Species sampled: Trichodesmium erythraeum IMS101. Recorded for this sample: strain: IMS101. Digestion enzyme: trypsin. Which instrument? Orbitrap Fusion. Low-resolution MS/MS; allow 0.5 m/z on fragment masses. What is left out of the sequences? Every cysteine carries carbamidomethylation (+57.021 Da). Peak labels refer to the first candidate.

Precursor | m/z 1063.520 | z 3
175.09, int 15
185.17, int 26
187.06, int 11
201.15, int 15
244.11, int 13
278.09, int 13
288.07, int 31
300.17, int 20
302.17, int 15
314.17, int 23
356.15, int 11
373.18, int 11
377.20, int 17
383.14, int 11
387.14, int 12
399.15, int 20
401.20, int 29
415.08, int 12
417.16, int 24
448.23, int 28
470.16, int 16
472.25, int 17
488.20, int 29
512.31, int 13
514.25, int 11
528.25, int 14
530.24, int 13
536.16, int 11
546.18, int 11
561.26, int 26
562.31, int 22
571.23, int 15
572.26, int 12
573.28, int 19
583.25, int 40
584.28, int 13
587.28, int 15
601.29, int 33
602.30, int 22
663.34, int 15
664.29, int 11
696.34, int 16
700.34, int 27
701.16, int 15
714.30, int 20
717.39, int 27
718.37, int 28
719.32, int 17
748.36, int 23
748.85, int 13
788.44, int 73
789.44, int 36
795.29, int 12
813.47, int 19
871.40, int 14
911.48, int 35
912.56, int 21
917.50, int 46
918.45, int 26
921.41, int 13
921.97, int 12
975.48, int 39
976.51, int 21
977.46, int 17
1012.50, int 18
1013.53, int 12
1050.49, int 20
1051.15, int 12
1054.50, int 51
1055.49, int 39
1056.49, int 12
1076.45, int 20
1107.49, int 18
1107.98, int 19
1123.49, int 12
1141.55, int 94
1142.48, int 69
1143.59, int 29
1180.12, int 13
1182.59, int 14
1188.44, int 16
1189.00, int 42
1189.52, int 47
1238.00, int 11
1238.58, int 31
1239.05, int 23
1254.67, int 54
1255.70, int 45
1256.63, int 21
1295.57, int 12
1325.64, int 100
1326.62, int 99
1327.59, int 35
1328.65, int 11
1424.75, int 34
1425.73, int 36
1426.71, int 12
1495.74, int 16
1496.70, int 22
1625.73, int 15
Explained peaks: y1 at 175.09; y3 at 377.20; y4 at 448.23; y5 at 561.26; y7 at 717.39; y8 at 788.44; y9 at 917.50; y10 at 1054.50; y11 at 1141.55; y12 at 1254.67; y13 at 1325.64; y13 2+ at 663.34; y14 at 1424.75; y15 at 1495.74; y15 2+ at 748.36; y20 2+ at 1050.49; y21 2+ at 1107.49; y22 2+ at 1189.00; y23 2+ at 1238.58; b2 at 185.17; b3 at 314.17; b5 at 472.25; b6 at 601.29; b7 at 714.30; b8 at 813.47; b6-H2O at 583.25; b7-H2O at 696.34; a6 at 573.28; y7-NH3 or y20 3+ at 700.34; b6-H2O isotope at 584.28; y8 isotope at 789.44; y9 isotope at 918.45; y10 isotope at 1055.49; y11 isotope at 1142.48; y12 isotope at 1255.70; y13 isotope at 1326.62; y14 isotope at 1425.73
Best match: IAETGEIVYNEETDEAVALSHEAGVIAMAR - very high, 99%
Molecular formula: C136H218N36O50S | Calculated mass: 3187.5343 Da | Matched intensity: 55% | Bonds covered: 21 of 29 | Observed mass: 3187.538 Da | Order not shown by the fragments: I1-A2, T4-G5, E11-E15, G24-V25, M28-A29